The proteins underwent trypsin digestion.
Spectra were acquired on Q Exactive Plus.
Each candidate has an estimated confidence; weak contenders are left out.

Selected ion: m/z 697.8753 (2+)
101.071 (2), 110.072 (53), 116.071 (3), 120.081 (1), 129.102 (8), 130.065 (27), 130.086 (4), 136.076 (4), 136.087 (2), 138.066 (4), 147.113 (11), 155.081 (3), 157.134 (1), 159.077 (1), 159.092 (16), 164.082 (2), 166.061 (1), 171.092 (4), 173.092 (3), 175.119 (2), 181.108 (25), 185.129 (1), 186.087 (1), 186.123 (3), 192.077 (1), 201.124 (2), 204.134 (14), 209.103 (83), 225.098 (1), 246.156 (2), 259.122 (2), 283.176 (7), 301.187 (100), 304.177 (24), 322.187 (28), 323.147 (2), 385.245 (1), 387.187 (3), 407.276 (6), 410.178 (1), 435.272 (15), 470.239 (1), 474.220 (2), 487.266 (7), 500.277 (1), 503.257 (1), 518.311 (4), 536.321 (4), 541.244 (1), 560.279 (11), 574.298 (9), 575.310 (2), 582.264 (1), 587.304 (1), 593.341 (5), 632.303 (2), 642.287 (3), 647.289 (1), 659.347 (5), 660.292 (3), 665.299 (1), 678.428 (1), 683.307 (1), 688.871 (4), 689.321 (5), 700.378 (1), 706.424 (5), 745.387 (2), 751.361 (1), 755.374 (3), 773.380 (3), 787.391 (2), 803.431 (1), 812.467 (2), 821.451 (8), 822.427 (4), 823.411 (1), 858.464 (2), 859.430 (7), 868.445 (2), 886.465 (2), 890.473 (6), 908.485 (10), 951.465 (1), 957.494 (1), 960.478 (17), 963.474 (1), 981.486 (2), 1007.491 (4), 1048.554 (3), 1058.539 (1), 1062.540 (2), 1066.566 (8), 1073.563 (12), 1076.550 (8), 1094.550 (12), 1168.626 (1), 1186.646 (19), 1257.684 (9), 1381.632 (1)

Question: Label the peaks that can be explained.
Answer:
imm(H): 110.072
y1-H2O: 129.102
y1-NH3: 130.086
y1: 147.113
PG internal: 155.081
AL-CO internal: 157.134
TG internal: 159.077
imm(W): 159.092
a2: 181.108
AL internal: 185.129
y2-H2O: 186.123
y2: 204.134
b2: 209.103
y3-H2O: 283.176
y3: 301.187
b3-H2O: 304.177
b3: 322.187
LITG internal: 385.245
TGID internal: 387.187
a4: 407.276
b4: 435.272
y4-NH3: 470.239
y4: 487.266
b5-H2O: 518.311
b5: 536.321
y5: 574.298
b11-H2O++: 587.304
b6: 593.341
a7: 678.428
parent-H2O++: 688.871
y6: 689.321
b7: 706.424
b8: 821.451
y8: 859.430
b9-H2O: 890.473
b9: 908.485
y9: 960.478
y10: 1073.563
b10-H2O: 1076.550
y11-H2O: 1168.626
y11: 1186.646
y12: 1257.684

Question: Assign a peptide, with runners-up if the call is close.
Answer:
* HALITGIDSWPGK (near certain)